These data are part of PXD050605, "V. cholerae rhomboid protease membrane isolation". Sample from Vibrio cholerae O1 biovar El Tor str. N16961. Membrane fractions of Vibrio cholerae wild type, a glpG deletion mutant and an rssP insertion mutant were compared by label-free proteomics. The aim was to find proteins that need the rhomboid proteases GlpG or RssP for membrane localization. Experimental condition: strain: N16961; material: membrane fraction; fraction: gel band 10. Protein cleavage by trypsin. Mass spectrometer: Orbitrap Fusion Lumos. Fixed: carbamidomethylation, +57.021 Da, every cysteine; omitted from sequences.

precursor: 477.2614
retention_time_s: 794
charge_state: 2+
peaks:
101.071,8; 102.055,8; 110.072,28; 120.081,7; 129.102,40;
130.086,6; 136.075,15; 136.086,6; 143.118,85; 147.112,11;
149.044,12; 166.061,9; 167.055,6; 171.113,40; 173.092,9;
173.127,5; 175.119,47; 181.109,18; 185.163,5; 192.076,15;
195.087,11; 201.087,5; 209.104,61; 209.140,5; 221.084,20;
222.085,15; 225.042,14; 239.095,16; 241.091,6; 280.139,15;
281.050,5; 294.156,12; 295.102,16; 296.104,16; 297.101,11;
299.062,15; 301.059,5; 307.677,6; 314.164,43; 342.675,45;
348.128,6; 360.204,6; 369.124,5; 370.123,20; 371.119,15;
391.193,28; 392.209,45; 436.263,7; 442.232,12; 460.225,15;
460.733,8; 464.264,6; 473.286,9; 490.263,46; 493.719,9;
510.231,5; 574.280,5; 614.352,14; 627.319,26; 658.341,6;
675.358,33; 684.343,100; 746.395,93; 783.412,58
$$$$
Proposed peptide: GIVGHVTDR (prob. 99%)
Calculated mass: 952.5090 Da; Precursor error: -0.8 ppm; Matched intensity: 48%; Bond coverage: 6 of 8; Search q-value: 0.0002; From protein: Spermidine/putrescine import ATP-binding protein PotA (potA, Q9KS33); Position in protein: 311-319; Protein's organism: Vibrio cholerae; Measured neutral mass: 952.508 Da; Order not fixed by the main ion series: G1-I2, T7-D8
Labelled peaks:
mz,ion
684.343,y6
143.118,a2
783.412,y7
175.119,y1
490.263,y4
392.209,y7^2+
342.675,y6^2+
314.164,y5^2+
171.113,b2
391.193,y3
110.072,immonium H
627.319,y5
294.156,VGH internal
195.087,GH internal
464.264,b5